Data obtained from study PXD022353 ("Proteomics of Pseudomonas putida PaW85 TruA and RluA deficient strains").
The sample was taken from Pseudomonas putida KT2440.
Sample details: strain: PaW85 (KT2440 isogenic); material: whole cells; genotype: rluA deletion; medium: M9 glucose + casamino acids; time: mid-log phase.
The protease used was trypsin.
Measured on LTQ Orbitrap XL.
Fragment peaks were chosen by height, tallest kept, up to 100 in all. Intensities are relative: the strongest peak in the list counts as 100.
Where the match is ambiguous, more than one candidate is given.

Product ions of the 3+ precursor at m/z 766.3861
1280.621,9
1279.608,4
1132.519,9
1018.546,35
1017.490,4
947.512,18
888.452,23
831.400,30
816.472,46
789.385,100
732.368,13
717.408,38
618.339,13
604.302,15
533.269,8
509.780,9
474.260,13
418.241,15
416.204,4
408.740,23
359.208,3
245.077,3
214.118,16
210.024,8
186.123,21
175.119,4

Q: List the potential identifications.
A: RYGAAVVVMAFDEVGQADTAAR
Chance of being right: 99%
Alternatives: none

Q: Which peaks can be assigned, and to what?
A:
y8	789.385
b8	816.472
b7	717.408
b10	1018.546
y16-H2O^2+	831.400
b8^2+	408.740
y9	888.452
b9	947.512
y6	604.302
y4	418.241
b6	618.339
y7	732.368
b9^2+	474.260
y11	1132.519
b12	1280.621
b10^2+	509.780
y5	533.269
y1	175.119
y10	1017.490
y12	1279.608
b7^2+	359.208
internal-DE	245.077

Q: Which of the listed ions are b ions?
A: b6, b7, b8, b9, b10 and b12.

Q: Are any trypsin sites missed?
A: Cleavage was missed after R1, for a total of 1.

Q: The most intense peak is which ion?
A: m/z 789.385: y8, the last 8 residues (GQADTAAR), charge 1+.

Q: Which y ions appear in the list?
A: y1, y4, y5, y6, y7, y8, y9, y10, y11 and y12.